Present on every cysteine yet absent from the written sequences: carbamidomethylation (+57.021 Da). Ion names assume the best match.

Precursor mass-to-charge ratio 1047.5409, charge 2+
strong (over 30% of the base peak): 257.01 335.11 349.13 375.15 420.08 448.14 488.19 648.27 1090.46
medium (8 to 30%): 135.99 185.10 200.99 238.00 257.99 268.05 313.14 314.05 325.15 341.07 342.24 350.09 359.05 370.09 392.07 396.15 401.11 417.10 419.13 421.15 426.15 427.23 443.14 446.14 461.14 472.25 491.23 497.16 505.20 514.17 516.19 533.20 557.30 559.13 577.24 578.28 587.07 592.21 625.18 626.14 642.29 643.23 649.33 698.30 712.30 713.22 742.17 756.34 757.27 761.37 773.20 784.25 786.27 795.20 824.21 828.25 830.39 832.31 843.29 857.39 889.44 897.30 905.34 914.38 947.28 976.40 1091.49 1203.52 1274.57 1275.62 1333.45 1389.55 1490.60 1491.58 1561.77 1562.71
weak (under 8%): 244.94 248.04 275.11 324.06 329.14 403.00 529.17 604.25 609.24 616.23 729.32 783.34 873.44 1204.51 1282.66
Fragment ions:
* 248.04 = y2
* 335.11 = y3
* 349.13 = b3
* 350.09 = b3 iso1
* 392.07 = a4
* 403.00 = b4-NH3
* 420.08 = b4
* 421.15 = b4 iso1
* 448.14 = y4
* 505.20 = a5
* 516.19 = b5-NH3
* 533.20 = b5
* 577.24 = y5
* 578.28 = y5 iso1
* 604.25 = b6
* 648.27 = y6
* 649.33 = y6 iso1
* 761.37 = y7
* 832.31 = y8
* 889.44 = y9
* 976.40 = y10
* 1090.46 = y11
* 1091.49 = y11 iso1
* 1203.52 = y12
* 1204.51 = y12 iso1
* 1274.57 = y13
* 1275.62 = y13 iso1
* 1333.45 = b14
* 1389.55 = y14
* 1490.60 = y15
* 1491.58 = y15 iso1
* 1561.77 = y16
Likeliest peptide: YGQAIATDAINSGALAEISTK (confident)
Mods: none
Elemental formula: C90H148N24O33
Precursor mass error: +1.5 ppm
Share of listed intensity explained: 48%
Taxon: Trichodesmium erythraeum
Precursor neutral mass: 2093.067 Da
Stretches of unproven order: Y1-Q3, T20-K21

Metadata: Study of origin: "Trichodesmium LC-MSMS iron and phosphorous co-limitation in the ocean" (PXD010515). The sample was sourced from Trichodesmium erythraeum IMS101. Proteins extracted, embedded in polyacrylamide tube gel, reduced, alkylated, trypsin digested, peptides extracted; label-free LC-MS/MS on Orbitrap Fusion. Conditions of this sample: strain: IMS101. The peptides result from digestion with trypsin. Acquisition was done on Orbitrap Fusion. Expect fragment mass errors of up to 0.5 m/z.